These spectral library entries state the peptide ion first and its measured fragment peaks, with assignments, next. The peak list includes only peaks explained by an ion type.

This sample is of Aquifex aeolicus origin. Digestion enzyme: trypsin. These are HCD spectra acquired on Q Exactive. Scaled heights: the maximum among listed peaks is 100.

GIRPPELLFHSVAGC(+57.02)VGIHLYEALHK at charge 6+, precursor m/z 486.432
590.827 100 = y10 2+
650.362 99 = b6
640.361 72 = y11 2+
505.774 71 = y8 2+
327.213 68 = b3
760.397 63 = y6
480.257 60 = internal RPPE
284.171 50 = y2
873.484 48 = y7
424.267 44 = b4
748.887 39 = y13 2+
624.352 37 = b11 2+
308.172 35 = internal GIH
1010.546 33 = y8
285.134 33 = internal FH
784.404 32 = y14 2+
261.163 32 = b5 2+
251.150 30 = internal IH
266.161 28 = y2-H2O
215.139 22 = internal EL-CO
877.955 22 = y16 2+ isotope
622.367 22 = a6
243.134 21 = internal EL
171.113 21 = b2
763.445 21 = b7
325.684 19 = b6 2+
597.338 19 = y5
254.161 19 = internal RP
720.377 18 = y12 2+
468.294 18 = y4
496.770 17 = y8-H2O 2+
398.217 17 = internal LFH
630.992 17 = y17 3+
877.453 16 = y16 2+
421.258 16 = internal GIHL
223.155 15 = internal IH-CO
397.256 13 = y3
709.395 13 = b13 2+
562.321 13 = y9 2+
1180.651 13 = y10
581.823 12 = y10-H2O 2+
212.637 12 = b4 2+
164.110 12 = b3 2+
615.846 11 = b11-H2O 2+ isotope
218.059 11 = internal GC(+57.02)
615.349 11 = b11-H2O 2+
372.166 11 = internal FHS
664.877 10 = b12-H2O 2+
225.098 10 = internal HS
711.863 10 = y12-NH3 2+
742.394 9 = y6-H2O
737.913 9 = b14 2+
Estimated confidence: 99%

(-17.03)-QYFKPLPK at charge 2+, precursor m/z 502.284
244.165 100 = y2
454.302 47 = y4
760.402 45 = b6
226.155 27 = y2-H2O
247.108 24 = a2
582.397 21 = y5
647.315 18 = b5
732.407 16 = a6
339.239 14 = y3-H2O
729.466 8 = y6
365.237 6 = y6 2+
486.304 6 = internal FKPL
357.250 5 = y3
550.267 4 = b4
857.457 3 = b7
373.225 3 = internal FKP
829.462 3 = a7
Estimated confidence: 99%

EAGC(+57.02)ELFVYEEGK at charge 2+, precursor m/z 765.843
871.419 100 = y7
625.283 85 = y5
724.350 50 = y6
984.501 48 = y8
1113.547 40 = y9
529.170 38 = b5-H2O
462.219 36 = y4
204.135 31 = y2
333.177 31 = y3
347.102 27 = internal GC(+57.02)E
173.092 26 = a2
183.076 24 = b2-H2O
315.166 22 = y3-H2O
400.127 20 = b4-H2O
1330.597 19 = y11
201.086 19 = b2
642.254 16 = b6-H2O
444.211 10 = y4-H2O
1095.535 9 = y9-H2O
418.139 9 = b4
1273.580 8 = y10
403.165 7 = internal C(+57.02)EL
390.204 7 = internal ELF
460.188 7 = internal GC(+57.02)EL
422.158 6 = internal YEE
186.122 5 = y2-H2O
789.325 5 = b7-H2O
289.096 5 = internal AGC(+57.02)
Estimated confidence: 99%

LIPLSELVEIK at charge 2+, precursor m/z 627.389
817.467 100 = y7
514.305 94 = y9 2+
1027.602 73 = y9
199.180 69 = a2
930.551 36 = y8
260.197 28 = y2
227.175 17 = b2
505.300 13 = y9-H2O 2+
427.219 10 = internal PLSE
488.308 10 = y4
601.390 9 = y5
639.371 9 = internal PLSELV
730.441 8 = y6
298.177 8 = internal PLS
389.243 7 = y3
330.166 5 = internal LSE
371.230 5 = y3-H2O
324.227 4 = b3
Estimated confidence: 99%

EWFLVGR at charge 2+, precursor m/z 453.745
591.361 100 = y5
331.208 69 = y3
444.293 61 = y4
232.140 40 = y2
298.119 27 = b2-H2O
288.134 26 = a2
445.190 21 = b3-H2O
175.119 16 = y1
261.160 13 = internal FL
233.165 12 = internal FL-CO
316.129 9 = b2
215.116 9 = y2-NH3
314.183 8 = y3-NH3
159.092 7 = imm W
Estimated confidence: 99%

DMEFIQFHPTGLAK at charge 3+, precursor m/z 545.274
219.080 100 = a2
586.356 66 = y6
247.075 28 = b2
870.481 27 = y8
201.123 25 = y2-NH3
277.118 21 = internal EF
723.414 21 = y7
491.262 18 = y9-NH3 2+
233.165 18 = internal FI-CO
249.123 17 = internal EF-CO
998.542 16 = y9
556.317 16 = y10 2+
490.769 13 = y9-H2O 2+
981.519 13 = y9-NH3
218.150 12 = y2
629.852 11 = y11 2+
242.150 11 = internal IQ
376.117 11 = b3
685.363 10 = y12-H2O 2+
389.215 9 = internal FIQ
694.371 9 = y12 2+
261.158 9 = internal FI
705.404 8 = y7-H2O
1111.627 7 = y10
499.776 6 = y9 2+
285.135 6 = internal FH
259.108 5 = internal EF-H2O
413.195 5 = internal QFH
229.064 5 = b2-H2O
369.214 4 = internal PTGL
435.746 4 = y8 2+
980.532 4 = y9-H2O
489.304 4 = y5
440.253 4 = internal PTGLA
200.140 4 = y2-H2O
526.277 4 = internal IQFH
388.256 4 = y4
171.112 3 = internal GL
536.286 3 = internal FIQF
Estimated confidence: 99%